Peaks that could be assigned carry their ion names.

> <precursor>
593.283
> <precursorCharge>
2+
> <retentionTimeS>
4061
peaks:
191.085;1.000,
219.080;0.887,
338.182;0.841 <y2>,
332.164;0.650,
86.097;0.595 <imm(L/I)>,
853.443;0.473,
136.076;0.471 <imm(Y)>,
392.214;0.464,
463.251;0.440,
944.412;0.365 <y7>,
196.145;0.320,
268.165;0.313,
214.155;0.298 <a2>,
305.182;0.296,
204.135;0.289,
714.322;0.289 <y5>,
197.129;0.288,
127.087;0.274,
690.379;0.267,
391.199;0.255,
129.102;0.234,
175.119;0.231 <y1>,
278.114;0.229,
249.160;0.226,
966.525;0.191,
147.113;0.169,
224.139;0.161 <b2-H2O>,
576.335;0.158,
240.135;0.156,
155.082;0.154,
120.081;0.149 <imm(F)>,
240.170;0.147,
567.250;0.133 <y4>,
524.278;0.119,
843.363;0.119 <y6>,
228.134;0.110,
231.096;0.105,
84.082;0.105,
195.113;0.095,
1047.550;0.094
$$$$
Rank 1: QLTEFNDYR 99%
Share of listed intensity explained: 30%
Backbone bonds with an ion: 6 of 8
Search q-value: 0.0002
Protein match: Spectrin beta chain (unc-70, E0AHA7)
Protein positions: 395-403
Taxon: Caenorhabditis elegans
Precursor neutral mass: 1184.551 Da
Residues whose order the peaks leave open: Q1-L2, N6-D7
Looks chimeric with: M(+15.99)ALYNIASTGK, 2+, precursor 592.80. Ions: 147.113 = y1 | 204.135 = y2 | 219.080 = b2 | 305.182 = y3 | 332.164 = b3 | 392.214 = y4 | 463.251 = y5 | 576.335 = y6 | 690.379 = y7 | 853.443 = y8 | 966.525 = y9

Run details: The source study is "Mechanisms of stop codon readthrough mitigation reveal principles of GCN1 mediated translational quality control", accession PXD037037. Organisms in this study: Caenorhabditis elegans and Homo sapiens. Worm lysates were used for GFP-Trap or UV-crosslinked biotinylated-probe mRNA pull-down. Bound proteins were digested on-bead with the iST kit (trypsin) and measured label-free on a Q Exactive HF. The sample was digested using trypsin. MS2 spectra: HCD, acquired on Q Exactive HF.